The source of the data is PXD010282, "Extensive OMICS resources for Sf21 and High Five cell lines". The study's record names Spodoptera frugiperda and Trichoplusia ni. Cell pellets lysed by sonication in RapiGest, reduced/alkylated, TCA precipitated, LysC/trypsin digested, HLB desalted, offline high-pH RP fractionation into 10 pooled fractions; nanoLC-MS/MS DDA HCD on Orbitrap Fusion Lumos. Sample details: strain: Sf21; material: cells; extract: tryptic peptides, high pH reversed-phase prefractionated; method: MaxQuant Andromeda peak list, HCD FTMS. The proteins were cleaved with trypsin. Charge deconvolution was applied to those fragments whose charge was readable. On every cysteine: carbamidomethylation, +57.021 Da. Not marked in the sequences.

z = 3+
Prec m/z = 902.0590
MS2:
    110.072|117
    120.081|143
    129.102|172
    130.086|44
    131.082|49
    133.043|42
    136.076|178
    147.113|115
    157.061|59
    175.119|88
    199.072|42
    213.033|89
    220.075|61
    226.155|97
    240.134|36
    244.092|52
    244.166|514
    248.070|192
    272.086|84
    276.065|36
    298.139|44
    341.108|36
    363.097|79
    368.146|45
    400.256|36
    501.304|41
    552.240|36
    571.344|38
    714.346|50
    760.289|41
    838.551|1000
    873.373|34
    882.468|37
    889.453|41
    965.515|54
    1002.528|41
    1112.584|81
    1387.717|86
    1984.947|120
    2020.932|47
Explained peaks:
147.113 y1
244.166 y2
400.256 y4
501.304 y5
965.515 y9
1112.584 y10
1984.947 y17
248.070 b2
363.097 b3
129.102 y1-H2O
130.086 y1-NH3
226.155 y2-H2O
220.075 a2
244.092 internal-DQ
276.065 internal-CD
760.289 internal-PMACHY
110.072 imm(H)
120.081 imm(F)
133.043 imm(C(cam))
136.076 imm(Y)
Putative peptide: SCDQNDPMACHYLFGMYLTGVPK
Reliability: 0.90
Chemical formula: C117H174N30O36S4
Share of listed intensity explained: 53%
Order not shown by the fragments: S1-C2, Q4-D6, P7-L13, G15-L18, G20-V21